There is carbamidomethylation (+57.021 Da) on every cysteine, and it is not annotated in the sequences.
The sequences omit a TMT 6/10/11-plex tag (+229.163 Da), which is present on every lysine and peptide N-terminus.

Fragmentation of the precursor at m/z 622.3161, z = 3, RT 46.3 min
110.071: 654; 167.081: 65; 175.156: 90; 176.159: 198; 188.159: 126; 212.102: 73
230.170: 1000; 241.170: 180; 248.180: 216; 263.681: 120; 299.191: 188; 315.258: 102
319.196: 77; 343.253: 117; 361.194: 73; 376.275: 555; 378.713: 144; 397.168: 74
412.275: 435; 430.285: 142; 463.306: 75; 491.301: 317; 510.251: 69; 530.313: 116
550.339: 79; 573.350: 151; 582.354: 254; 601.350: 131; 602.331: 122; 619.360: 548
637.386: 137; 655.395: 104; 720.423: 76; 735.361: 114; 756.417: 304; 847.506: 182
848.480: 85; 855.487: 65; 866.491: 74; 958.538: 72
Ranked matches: {"LS[Phospho]PQM[Oxidation]QVHQDK": "very strong, 99%"}
Elemental formula: C71[13C]8H132N19[15N]2O26PS | Monoisotopic mass: 1863.9320 Da | Intensity explained: 62% | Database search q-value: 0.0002 | Protein's organism: Homo sapiens
Annotation: 376.28 (y1); 491.30 (y2); 619.36 (y3); 756.42 (y4); 378.71 (y4^2); 855.49 (y5); 343.25 (b1); 510.25 (b2); 735.36 (b4); 601.35 (y3-H2O); 602.33 (y3-NH3); 412.28 (b2-H3PO4); 637.39 (b4-H3PO4); 315.26 (a1); 110.07 (imm(H)); 230.17 (cleaved tag)

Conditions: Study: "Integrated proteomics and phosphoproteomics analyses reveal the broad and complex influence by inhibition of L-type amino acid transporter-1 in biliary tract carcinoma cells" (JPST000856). The sample analysed here came from Homo sapiens. Recorded for this sample: strain: KKU-100; material: biliary tract cancer cells; extract: IMAC phosphopeptide enrichment. The proteins had been digested by trypsin. The instrument in this experiment was Q Exactive.